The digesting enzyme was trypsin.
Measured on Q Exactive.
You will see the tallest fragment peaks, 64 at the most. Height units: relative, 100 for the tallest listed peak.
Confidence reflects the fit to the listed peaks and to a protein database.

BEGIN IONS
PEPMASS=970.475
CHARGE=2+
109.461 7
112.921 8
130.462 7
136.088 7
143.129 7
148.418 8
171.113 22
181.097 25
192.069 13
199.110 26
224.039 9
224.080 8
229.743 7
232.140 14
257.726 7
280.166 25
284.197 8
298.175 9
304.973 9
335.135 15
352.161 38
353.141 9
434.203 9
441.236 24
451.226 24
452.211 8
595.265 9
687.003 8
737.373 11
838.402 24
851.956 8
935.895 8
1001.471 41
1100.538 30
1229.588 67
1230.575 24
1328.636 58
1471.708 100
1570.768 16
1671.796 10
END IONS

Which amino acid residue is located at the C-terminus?
R (arginine).

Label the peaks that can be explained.
y13+: 1471.708
y11+: 1229.588
y12+: 1328.636
y9+: 1001.471
b4-H2O+: 352.161
y10+: 1100.538
int(PT): 199.110
int(PT-H2O): 181.097
int(PTV-H2O): 280.166
b5-H2O+: 451.226
int(PTVE(+14.02)): 441.236
y8+: 838.402
int(PT-CO): 171.113
y14+: 1570.768
y2+: 232.140
y15+: 1671.796
b4-NH3+: 353.141
b6-NH3+: 595.265
int(PTV): 298.175
b5-NH3+: 452.211

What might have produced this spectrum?
* GNPTVE(+14.02)VEVYTETGAFGR - high

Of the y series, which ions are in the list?
y2, y8, y9, y10, y11, y12, y13, y14 and y15.

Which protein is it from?
Enolase (eno, P37869), residues 17 to 34.

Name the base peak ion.
Ion y13+ is the peak at m/z 1471.708: the last 13 residues (EVEVYTETGAFGR), charge 1+.